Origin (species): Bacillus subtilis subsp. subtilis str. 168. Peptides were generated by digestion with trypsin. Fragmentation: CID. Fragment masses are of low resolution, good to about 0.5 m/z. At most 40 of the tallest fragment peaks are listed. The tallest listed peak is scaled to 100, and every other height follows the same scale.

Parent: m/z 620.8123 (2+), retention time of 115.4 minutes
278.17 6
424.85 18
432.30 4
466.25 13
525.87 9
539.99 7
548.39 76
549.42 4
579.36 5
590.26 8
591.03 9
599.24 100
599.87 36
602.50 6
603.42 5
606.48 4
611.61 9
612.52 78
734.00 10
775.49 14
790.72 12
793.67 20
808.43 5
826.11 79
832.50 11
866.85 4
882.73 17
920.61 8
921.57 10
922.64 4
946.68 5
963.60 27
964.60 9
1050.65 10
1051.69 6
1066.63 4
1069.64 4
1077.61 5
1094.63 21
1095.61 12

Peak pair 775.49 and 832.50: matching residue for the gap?
The two peaks differ by 57.01; this matches glycine (G), residue mass 57.02.

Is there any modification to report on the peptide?
Yes, this peptide has carbamylation on the N-terminus.

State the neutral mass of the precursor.
Evaluating 2 × (m/z − 1.00728) gives 1239.610 Da.

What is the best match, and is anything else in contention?
[Carbamyl]-FSDRILGMMK (prob. 85%)

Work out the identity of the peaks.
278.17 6 unassigned
424.85 18 y(7)++
432.30 4 unassigned
466.25 13 y(4)
525.87 9 y(9)++
539.99 7 unassigned
548.39 76 unassigned
549.42 4 unassigned
579.36 5 y(5)
590.26 8 unassigned
591.03 9 unassigned
599.24 100 unassigned
599.87 36 unassigned
602.50 6 unassigned
603.42 5 unassigned
606.48 4 unassigned
611.61 9 unassigned
612.52 78 unassigned
734.00 10 unassigned
775.49 14 b(6)
790.72 12 unassigned
793.67 20 unassigned
808.43 5 unassigned
826.11 79 unassigned
832.50 11 b(7)
866.85 4 unassigned
882.73 17 unassigned
920.61 8 unassigned
921.57 10 unassigned
922.64 4 unassigned
946.68 5 unassigned
963.60 27 y(8) or b(8)
964.60 9 unassigned
1050.65 10 y(9)
1051.69 6 y(9) iso1
1066.63 4 a(9)
1069.64 4 unassigned
1077.61 5 b(9)-NH3
1094.63 21 b(9)
1095.61 12 b(9) iso1

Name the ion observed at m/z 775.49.
m/z 775.49 represents b(6), namely the first 6 residues (FSDRIL), charge 1+.